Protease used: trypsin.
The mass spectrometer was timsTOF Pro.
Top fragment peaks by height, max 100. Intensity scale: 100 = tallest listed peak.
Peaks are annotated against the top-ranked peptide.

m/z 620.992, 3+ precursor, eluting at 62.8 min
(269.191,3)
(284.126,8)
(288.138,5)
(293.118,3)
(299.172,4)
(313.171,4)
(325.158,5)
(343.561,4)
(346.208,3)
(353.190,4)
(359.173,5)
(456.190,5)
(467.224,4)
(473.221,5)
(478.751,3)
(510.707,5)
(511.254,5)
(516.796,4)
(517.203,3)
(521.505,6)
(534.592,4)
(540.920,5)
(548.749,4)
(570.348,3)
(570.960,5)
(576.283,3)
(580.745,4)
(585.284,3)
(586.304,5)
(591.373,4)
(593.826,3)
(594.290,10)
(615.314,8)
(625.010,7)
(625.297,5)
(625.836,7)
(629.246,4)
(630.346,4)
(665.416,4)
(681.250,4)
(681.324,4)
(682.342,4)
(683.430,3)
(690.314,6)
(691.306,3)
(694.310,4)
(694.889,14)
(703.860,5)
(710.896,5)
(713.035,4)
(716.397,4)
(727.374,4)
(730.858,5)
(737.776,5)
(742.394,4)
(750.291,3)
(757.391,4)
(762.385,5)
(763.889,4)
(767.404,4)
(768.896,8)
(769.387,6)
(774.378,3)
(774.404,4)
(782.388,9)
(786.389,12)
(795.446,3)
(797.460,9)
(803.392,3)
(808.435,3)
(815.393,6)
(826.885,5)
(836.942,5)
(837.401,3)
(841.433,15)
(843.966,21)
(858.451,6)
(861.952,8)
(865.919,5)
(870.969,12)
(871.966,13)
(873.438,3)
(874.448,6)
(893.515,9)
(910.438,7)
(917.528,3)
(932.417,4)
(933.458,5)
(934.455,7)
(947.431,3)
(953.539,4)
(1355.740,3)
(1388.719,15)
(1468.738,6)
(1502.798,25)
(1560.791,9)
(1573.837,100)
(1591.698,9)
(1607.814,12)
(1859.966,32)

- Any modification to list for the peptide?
  Yes, the peptide bears propionamide on C1.

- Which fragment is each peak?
  288.138 b2, 299.172 LAN internal, 359.173 b3, 456.190 b4-NH3, 473.221 b4, 576.283 y6-H2O, 586.304 b5, 594.290 y6, 615.314 p-NH3+++, 625.836 b11-NH3++, 681.324 y7, 694.889 y13++, 742.394 b6, 843.966 y16++, 1502.798 y14, 1573.837 y15

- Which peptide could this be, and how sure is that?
  C[Propionamide]LANLRPLLDSGTMGTK, probability 99%